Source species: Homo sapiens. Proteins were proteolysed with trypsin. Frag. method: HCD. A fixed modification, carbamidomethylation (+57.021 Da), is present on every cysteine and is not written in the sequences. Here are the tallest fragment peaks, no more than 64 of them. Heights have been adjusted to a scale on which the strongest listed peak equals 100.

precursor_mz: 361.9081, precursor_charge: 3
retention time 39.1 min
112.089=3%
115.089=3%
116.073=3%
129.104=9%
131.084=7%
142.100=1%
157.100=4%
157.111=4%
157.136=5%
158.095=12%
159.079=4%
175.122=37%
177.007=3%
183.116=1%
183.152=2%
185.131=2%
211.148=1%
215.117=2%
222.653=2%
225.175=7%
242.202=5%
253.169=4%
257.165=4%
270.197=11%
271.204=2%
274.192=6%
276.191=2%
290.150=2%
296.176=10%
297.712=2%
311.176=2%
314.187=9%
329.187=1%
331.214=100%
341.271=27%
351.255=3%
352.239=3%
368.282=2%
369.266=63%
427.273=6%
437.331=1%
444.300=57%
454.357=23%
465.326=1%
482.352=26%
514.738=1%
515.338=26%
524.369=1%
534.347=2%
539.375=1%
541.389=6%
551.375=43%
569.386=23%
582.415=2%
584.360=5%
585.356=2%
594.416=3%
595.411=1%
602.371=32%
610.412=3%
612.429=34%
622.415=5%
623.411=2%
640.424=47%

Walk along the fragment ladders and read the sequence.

Precursor neutral mass is 1082.702 Da (m/z 361.9081, charge state 3+).

y ladder, starting at 19.018 for water plus a proton, read from the C-terminus:
y1 175.122: +156.104 = R
y2 274.192: +99.070 = V
y3 331.214: +57.022 = G
y4 444.300: +113.086 = L/I
y5 515.338: +71.038 = A
y6 602.371: +87.033 = S
From the final y ion to the whole peptide (MH+): 481.34 = residues not identified by this step

We read the b series from the N-terminus, starting from a proton (1.007):
b2 270.197: +269.190 = a gap consistent with L/I + R
b3 369.266: +99.069 = V
b4 482.352: +113.086 = L/I
b5 569.386: +87.034 = S
b6 640.424: +71.038 = A

Together the steps give <269.190>VLSALGVR, with each open stretch written as its mass. Leu and Ile weigh the same, so both are written L.

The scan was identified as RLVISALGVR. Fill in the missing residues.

269.190 Da is RL, whose residues add up to 269.185.
Its calculated mass is 1082.692 Da, and the precursor gives 1082.702.

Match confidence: 0.99
Annotated peaks: 112.089 R-NH3 immonium, 129.104 int(GV-CO), 131.084 int(SA-CO), 157.100 int(GV), 157.111 y1-H2O, 157.136 int(AL-CO), 158.095 y1-NH3, 159.079 int(SA), 175.122 y1, 185.131 int(AL), 222.653 y4++, 242.202 a2, 253.169 b2-NH3, 257.165 y2-NH3, 270.197 b2, 274.192 y2, 276.191 b5-H2O++, 314.187 y3-NH3, 329.187 int(SALG), 331.214 y3, 341.271 a3, 351.255 b3-H2O, 352.239 b3-NH3, 369.266 b3, 427.273 y4-NH3, 444.300 y4, 454.357 a4, 465.326 b4-NH3, 482.352 b4, 515.338 y5, 541.389 a5, 551.375 b5-H2O, 569.386 b5, 584.360 y6-H2O, 602.371 y6, 612.429 a6, 622.415 b6-H2O, 640.424 b6